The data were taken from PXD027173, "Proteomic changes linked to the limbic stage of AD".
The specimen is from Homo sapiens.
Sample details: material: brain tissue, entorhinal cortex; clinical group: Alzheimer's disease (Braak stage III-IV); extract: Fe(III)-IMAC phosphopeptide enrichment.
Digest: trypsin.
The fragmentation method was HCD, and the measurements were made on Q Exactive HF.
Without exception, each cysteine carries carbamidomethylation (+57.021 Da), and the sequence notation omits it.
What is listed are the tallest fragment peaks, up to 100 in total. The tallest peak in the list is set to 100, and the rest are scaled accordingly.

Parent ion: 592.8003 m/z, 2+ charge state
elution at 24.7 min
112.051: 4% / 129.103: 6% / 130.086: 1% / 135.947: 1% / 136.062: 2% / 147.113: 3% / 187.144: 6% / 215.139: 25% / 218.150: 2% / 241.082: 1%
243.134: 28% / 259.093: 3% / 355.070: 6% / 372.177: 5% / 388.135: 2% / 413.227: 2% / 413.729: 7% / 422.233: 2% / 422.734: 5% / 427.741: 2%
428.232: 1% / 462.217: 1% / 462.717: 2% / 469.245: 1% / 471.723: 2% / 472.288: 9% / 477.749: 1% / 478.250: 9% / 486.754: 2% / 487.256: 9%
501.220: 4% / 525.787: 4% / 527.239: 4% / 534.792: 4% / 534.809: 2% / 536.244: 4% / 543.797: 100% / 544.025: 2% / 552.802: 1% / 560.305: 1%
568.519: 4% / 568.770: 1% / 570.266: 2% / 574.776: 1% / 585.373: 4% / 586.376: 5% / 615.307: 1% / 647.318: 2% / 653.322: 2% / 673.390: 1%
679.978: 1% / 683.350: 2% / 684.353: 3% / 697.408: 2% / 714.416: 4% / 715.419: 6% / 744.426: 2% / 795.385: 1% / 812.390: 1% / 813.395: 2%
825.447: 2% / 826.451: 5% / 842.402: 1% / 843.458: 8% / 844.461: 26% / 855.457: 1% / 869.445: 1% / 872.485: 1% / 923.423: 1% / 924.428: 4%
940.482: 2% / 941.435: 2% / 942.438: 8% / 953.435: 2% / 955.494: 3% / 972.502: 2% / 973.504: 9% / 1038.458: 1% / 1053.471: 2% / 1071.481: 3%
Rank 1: none found